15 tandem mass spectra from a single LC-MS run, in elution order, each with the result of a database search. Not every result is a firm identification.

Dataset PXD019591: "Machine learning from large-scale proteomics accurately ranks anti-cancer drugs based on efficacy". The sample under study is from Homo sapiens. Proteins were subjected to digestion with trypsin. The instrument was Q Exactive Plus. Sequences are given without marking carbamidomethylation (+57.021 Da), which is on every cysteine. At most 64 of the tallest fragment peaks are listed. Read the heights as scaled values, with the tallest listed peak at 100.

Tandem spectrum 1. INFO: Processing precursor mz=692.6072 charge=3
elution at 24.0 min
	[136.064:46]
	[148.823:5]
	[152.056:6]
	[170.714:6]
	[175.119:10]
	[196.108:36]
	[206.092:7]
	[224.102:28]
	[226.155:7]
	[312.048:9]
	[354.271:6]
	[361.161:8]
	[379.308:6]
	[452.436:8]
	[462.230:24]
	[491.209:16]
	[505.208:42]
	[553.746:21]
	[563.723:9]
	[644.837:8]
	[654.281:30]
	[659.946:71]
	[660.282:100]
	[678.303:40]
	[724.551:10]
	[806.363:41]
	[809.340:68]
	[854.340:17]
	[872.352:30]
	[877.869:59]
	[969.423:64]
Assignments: 175.12 -> y1+; 224.10 -> b3-H3PO4+; 361.16 -> b4-H3PO4+; 462.23 -> y4+; 505.21 -> b10-H3PO4++; 553.75 -> y9++; 659.95 -> prec-H3PO4+++; 660.28 -> prec-H3PO4+++ isotope; 678.30 -> y6+; 806.36 -> y7+; 809.34 -> y14++; 872.35 -> b9-H3PO4+; 877.87 -> y15++; 969.42 -> y8+
Putative peptide: GS(+79.97)PHSSSSYHYQSEGTER (confidence 0.90)

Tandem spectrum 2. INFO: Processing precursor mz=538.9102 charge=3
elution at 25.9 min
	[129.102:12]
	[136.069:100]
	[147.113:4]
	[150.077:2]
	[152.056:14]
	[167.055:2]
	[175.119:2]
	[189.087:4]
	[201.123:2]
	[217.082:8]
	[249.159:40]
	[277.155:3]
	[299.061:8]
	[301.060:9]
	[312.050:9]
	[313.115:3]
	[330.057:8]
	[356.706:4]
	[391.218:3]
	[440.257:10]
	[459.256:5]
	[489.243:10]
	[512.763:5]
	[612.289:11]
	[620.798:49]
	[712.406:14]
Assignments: 129.10 -> y1-H2O+; 147.11 -> y1+; 249.16 -> a2+; 277.16 -> b2+; 356.71 -> y6++; 391.22 -> y7-H3PO4++; 459.26 -> y4+; 512.76 -> y9-H3PO4++; 620.80 -> y11-H3PO4++; 712.41 -> y6+
Putative peptide: YISENES(+79.97)PRPSQK (confidence 0.99)

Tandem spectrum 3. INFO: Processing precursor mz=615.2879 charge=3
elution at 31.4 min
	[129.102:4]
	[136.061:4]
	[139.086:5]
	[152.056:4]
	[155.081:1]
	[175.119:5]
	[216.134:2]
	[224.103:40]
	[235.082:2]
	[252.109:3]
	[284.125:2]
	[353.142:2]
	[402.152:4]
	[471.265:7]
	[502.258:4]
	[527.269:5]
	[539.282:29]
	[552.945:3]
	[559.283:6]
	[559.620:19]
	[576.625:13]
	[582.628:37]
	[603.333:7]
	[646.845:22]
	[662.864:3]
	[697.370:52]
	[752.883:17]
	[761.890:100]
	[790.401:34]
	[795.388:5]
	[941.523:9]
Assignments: 155.08 -> internal PG; 175.12 -> y1+; 216.13 -> internal SK; 224.10 -> b3-H3PO4+; 284.13 -> internal PGE; 353.14 -> b4-H3PO4+; 527.27 -> y15+++; 539.28 -> y10++; 559.62 -> y16+++; 582.63 -> prec-H3PO4+++; 603.33 -> y11++; 646.85 -> y12++; 697.37 -> y13++; 752.88 -> y14-H2O++; 761.89 -> y14++; 790.40 -> y15++
Putative peptide: S(+79.97)PGETSKPRPFAGGGYR (confidence 0.90)

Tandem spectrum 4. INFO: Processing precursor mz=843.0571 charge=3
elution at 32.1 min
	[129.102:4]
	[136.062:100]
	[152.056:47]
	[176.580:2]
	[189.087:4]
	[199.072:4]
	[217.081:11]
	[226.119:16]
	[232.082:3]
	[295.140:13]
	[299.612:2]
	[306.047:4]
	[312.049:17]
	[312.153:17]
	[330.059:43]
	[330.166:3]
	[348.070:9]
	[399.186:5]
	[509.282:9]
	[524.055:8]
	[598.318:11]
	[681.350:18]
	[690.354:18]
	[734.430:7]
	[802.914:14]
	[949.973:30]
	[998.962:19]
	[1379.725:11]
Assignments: 129.10 -> y1-H2O+; 189.09 -> a2+; 199.07 -> b2-H2O+; 217.08 -> b2+; 226.12 -> internal PQ; 312.15 -> b3-H2O+; 330.17 -> b3+; 399.19 -> b4-H2O+; 509.28 -> y4+; 598.32 -> y10++; 681.35 -> y12-H2O++; 690.35 -> y12++; 734.43 -> y6+; 802.91 -> y14++; 949.97 -> y17-H3PO4++; 998.96 -> y17++; 1379.73 -> y12+
Putative peptide: DTLSNPQS(+79.97)PQPSPYNSPKPQHK (confidence 0.90)

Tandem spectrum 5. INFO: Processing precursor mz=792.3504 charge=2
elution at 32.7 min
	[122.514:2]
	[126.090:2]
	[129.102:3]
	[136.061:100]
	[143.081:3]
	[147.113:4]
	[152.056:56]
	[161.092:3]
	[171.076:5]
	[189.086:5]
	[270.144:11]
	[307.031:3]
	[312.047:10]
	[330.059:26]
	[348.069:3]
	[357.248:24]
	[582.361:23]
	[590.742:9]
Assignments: 129.10 -> y1-H2O+; 147.11 -> y1+; 161.09 -> a2+; 171.08 -> b2-H2O+; 189.09 -> b2+; 270.14 -> b3-H2O+; 357.25 -> y3+; 582.36 -> y5+
Putative peptide: STVGSSDNSS(+79.97)PQPLK (confidence 0.50) / STVGSS(+79.97)DNSSPQPLK (confidence 0.15) / STVGSSDNS(+79.97)SPQPLK (confidence 0.10) / STVGS(+79.97)SDNSSPQPLK (confidence 0.10)

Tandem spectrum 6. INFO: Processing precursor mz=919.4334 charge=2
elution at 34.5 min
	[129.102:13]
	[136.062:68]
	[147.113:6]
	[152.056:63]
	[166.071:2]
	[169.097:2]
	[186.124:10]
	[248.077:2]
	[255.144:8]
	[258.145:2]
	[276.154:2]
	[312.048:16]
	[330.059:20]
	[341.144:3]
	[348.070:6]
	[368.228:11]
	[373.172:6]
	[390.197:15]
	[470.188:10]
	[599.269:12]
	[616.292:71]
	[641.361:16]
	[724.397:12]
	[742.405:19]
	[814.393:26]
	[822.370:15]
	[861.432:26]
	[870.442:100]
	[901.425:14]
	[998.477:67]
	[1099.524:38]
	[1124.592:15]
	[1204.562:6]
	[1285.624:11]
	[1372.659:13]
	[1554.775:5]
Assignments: 129.10 -> y1-H2O+; 147.11 -> y1+; 169.10 -> b2-NH3+; 186.12 -> b2+; 255.14 -> b3-H3PO4+; 258.15 -> y2-H2O+; 276.15 -> y2+; 341.14 -> internal PEN; 368.23 -> b4-H3PO4+; 373.17 -> y3-NH3+; 390.20 -> y3+; 470.19 -> internal PENE; 599.27 -> y5-NH3+; 616.29 -> y5+; 641.36 -> b7-H3PO4+; 742.41 -> b8-H3PO4+; 814.39 -> y7+; 822.37 -> b8-H2O+; 870.44 -> prec-H3PO4++; 901.43 -> y8+; 998.48 -> y9+; 1099.52 -> y10+; 1124.59 -> b12-H3PO4+; 1204.56 -> b12-H2O+; 1285.62 -> y12+; 1372.66 -> y13+; 1554.78 -> y15-H3PO4+
Putative peptide: KGS(+79.97)LSSVTPSPTPENEK (confidence 0.95)

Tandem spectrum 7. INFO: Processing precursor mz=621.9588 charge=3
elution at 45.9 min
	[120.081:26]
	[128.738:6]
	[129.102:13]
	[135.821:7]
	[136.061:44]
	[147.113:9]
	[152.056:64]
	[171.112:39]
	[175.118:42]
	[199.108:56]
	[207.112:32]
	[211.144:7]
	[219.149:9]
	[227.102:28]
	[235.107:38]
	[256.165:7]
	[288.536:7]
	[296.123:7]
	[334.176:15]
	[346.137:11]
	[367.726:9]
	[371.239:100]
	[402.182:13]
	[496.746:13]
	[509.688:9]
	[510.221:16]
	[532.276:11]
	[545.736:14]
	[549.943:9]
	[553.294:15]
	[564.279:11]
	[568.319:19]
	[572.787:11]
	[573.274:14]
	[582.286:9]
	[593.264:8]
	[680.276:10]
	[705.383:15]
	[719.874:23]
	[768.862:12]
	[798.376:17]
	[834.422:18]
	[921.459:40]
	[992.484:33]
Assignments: 120.08 -> imm(F); 171.11 -> a2+; 175.12 -> y1+; 199.11 -> b2+; 207.11 -> internal SF-CO; 227.10 -> internal PE; 235.11 -> internal SF; 334.18 -> internal SFV; 371.24 -> y3+; 402.18 -> y6++; 496.75 -> y9-H3PO4++; 510.22 -> y8++; 545.74 -> y9++; 553.29 -> y10-H3PO4++; 568.32 -> y5-H3PO4+; 593.26 -> y10-H2O++; 705.38 -> y6-H3PO4+; 719.87 -> y13-H3PO4++; 768.86 -> y13++; 834.42 -> y7-H3PO4+; 921.46 -> y8-H3PO4+; 992.48 -> y9-H3PO4+
Putative peptide: TPESFVLASEHNT(+79.97)PVR (confidence 0.99)

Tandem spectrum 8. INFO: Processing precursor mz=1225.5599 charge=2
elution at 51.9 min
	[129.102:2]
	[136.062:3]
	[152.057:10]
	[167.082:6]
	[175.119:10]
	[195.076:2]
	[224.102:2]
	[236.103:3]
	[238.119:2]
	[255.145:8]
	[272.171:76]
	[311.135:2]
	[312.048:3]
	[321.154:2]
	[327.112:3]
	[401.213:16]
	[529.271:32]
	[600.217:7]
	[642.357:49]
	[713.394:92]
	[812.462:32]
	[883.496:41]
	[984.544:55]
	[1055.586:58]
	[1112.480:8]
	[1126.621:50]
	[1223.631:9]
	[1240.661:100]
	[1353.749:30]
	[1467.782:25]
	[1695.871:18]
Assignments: 175.12 -> y1+; 255.15 -> y2-NH3+; 272.17 -> y2+; 401.21 -> y3+; 529.27 -> y4+; 600.22 -> internal PCNNN; 642.36 -> y5+; 713.39 -> y6+; 812.46 -> y7+; 883.50 -> y8+; 984.54 -> y9+; 1055.59 -> y10+; 1112.48 -> b11-H3PO4+; 1126.62 -> y11+; 1223.63 -> y12-NH3+; 1240.66 -> y12+; 1353.75 -> y13+; 1467.78 -> y14+; 1695.87 -> y16+
Putative peptide: ASTAS(+79.97)PCNNNINAATAVALQEPR (confidence 0.85) / AST(+79.97)ASPCNNNINAATAVALQEPR (confidence 0.05)

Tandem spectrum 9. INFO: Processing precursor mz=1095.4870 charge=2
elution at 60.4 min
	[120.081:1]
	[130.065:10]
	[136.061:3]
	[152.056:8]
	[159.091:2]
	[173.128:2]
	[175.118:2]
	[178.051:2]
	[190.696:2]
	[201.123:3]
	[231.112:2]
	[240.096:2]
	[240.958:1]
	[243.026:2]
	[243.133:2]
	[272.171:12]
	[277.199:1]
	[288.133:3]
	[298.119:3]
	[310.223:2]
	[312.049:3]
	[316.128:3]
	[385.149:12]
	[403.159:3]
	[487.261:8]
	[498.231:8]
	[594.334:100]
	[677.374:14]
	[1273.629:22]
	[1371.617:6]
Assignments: 159.09 -> imm(W); 173.13 -> internal SL-CO; 175.12 -> y1+; 201.12 -> internal SL; 243.13 -> internal LE; 272.17 -> y2+; 288.13 -> a2+; 298.12 -> b2-H2O+; 316.13 -> b2+; 385.15 -> b3-H2O+; 403.16 -> b3+; 498.23 -> b4-H2O+; 594.33 -> y5+; 677.37 -> y6-H3PO4+; 1273.63 -> y11-H3PO4+; 1371.62 -> y11+
Putative peptide: EWSLESSPAQNWT(+79.97)PPQPR (confidence 0.90)

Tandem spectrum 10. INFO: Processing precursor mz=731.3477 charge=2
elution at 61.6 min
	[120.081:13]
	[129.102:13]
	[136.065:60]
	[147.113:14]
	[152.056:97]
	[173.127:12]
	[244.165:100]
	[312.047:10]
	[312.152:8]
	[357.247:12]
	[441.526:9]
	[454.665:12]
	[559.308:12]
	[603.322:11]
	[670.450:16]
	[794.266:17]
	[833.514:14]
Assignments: 129.10 -> y1-H2O+; 147.11 -> y1+; 244.17 -> y2+; 357.25 -> y3+; 603.32 -> y11-H3PO4++; 670.45 -> y6+; 833.51 -> y7+
Putative peptide: ASSES(+79.97)SYLSILPK (confidence 0.40) / ASS(+79.97)ESSYLSILPK (confidence 0.35) / ASSESS(+79.97)YLSILPK (confidence 0.15) / AS(+79.97)SESSYLSILPK (confidence 0.05)

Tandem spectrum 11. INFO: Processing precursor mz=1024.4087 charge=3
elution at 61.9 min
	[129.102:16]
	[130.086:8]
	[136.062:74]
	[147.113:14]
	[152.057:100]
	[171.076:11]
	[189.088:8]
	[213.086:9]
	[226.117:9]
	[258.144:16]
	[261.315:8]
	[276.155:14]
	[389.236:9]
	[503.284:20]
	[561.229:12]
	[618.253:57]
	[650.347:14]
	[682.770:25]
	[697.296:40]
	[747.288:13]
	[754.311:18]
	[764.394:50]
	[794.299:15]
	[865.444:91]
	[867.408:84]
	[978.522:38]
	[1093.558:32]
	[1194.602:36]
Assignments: 129.10 -> y1-H2O+; 130.09 -> y1-NH3+; 147.11 -> y1+; 171.08 -> internal TS-H2O; 189.09 -> internal TS; 258.14 -> y2-H2O+; 276.16 -> y2+; 389.24 -> y3+; 503.28 -> y4+; 650.35 -> y5+; 697.30 -> b6+; 754.31 -> b7+; 764.39 -> y6+; 865.44 -> y7+; 867.41 -> b8+; 978.52 -> y8+; 1093.56 -> y9+; 1194.60 -> y10+
Putative peptide: MADHLEGLS(+79.97)S(+79.97)DDEETSTDITNFNLEK (confidence 0.35) / MADHLEGLSS(+79.97)DDEET(+79.97)STDITNFNLEK (confidence 0.20) / MADHLEGLSS(+79.97)DDEETS(+79.97)TDITNFNLEK (confidence 0.15) / MADHLEGLS(+79.97)SDDEET(+79.97)STDITNFNLEK (confidence 0.10)

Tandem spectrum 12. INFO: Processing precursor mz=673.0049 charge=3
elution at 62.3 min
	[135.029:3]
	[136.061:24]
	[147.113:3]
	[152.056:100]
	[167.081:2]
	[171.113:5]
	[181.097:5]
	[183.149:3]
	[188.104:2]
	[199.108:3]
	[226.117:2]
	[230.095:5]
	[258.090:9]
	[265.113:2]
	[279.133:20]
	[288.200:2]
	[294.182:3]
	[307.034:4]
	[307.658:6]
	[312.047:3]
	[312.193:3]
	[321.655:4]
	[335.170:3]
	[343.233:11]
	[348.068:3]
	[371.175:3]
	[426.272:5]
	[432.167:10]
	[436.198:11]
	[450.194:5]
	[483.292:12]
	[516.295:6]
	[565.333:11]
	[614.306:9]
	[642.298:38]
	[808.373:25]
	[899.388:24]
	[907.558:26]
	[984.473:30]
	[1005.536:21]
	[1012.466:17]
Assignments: 147.11 -> y1+; 265.11 -> b4++; 294.18 -> internal IPT-H2O; 312.19 -> internal IPT; 321.66 -> b5++; 343.23 -> y3+; 371.18 -> internal CPL; 426.27 -> y4-H3PO4+; 432.17 -> b3+; 450.19 -> b7++; 483.29 -> y5-H3PO4+; 614.31 -> a5+; 642.30 -> b5+; 899.39 -> b7+; 907.56 -> y9-H3PO4+; 984.47 -> a8+; 1005.54 -> y9+; 1012.47 -> b8+
Putative peptide: DRCPLPCIPTLIGT(+79.97)PVK (confidence 0.98)

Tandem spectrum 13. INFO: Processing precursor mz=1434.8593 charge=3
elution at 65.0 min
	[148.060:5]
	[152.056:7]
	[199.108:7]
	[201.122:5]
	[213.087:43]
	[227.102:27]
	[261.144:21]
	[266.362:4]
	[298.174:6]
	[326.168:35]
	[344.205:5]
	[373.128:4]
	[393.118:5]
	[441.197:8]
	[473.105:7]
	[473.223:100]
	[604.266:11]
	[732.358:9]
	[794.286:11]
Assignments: 148.06 -> y1+; 199.11 -> internal PE-CO; 213.09 -> internal PD; 227.10 -> internal PE; 261.14 -> y2+; 326.17 -> internal DLP; 441.20 -> internal PEVD; 473.22 -> y4+; 604.27 -> y5+; 732.36 -> y6+
Putative peptide: FSEM(+15.99)MNNMGGDEDVDLPEVDGADDDSQDS(+79.97)DDEKMPDLE (confidence 0.20) / FSEM(+15.99)MNNMGGDEDVDLPEVDGADDDS(+79.97)QDSDDEKMPDLE (confidence 0.15) / FS(+79.97)EM(+15.99)MNNMGGDEDVDLPEVDGADDDSQDSDDEKMPDLE (confidence 0.10) / FS(+79.97)EMM(+15.99)NNMGGDEDVDLPEVDGADDDSQDSDDEKMPDLE (confidence 0.10)

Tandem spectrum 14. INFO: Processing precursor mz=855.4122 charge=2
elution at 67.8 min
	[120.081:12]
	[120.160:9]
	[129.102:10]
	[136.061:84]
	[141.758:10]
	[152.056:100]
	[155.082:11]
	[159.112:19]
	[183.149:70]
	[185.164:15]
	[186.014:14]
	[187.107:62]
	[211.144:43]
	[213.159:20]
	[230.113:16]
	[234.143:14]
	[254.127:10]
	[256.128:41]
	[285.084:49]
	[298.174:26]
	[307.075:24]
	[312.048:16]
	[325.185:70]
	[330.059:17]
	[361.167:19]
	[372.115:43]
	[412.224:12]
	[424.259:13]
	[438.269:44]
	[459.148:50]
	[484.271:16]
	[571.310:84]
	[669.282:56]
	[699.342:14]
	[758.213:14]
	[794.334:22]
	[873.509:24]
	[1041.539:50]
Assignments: 183.15 -> internal PL-CO; 185.16 -> a2+; 186.01 -> y1+; 187.11 -> y2-H3PO4+; 211.14 -> internal PL; 213.16 -> b2+; 230.11 -> internal TQ; 285.08 -> y2+; 298.17 -> internal SPL; 325.19 -> internal PLN; 361.17 -> y4-H3PO4+; 372.12 -> y3+; 438.27 -> internal LNPI; 459.15 -> y4+; 484.27 -> internal PISSV; 571.31 -> y6-H3PO4+; 669.28 -> y6+; 699.34 -> b7-H2O+; 1041.54 -> b10+
Putative peptide: VLTQMGSPLNPISSVS(+79.97) (confidence 0.90)

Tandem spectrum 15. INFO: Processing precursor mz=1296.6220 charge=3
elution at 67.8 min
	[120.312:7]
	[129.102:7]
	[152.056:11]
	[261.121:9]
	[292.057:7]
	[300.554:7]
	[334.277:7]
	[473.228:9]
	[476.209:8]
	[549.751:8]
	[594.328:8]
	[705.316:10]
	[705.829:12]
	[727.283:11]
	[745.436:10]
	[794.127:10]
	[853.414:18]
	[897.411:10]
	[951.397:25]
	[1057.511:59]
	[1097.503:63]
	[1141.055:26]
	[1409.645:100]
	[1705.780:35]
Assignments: 705.32 -> y14++; 853.41 -> y18++; 1057.51 -> y22++; 1097.50 -> y10+; 1141.06 -> y24-NH3++; 1409.65 -> y14+; 1705.78 -> y18+
Putative peptide: ENSGS(+79.97)SSIGIPIAVPTPSPPTIGPAAPGSAPGSQYGTMTR (confidence 0.15) / ENS(+79.97)GSSSIGIPIAVPTPSPPTIGPAAPGSAPGSQYGTMTR (confidence 0.15) / ENSGSS(+79.97)SIGIPIAVPTPSPPTIGPAAPGSAPGSQYGTMTR (confidence 0.15) / ENSGSSS(+79.97)IGIPIAVPTPSPPTIGPAAPGSAPGSQYGTMTR (confidence 0.15)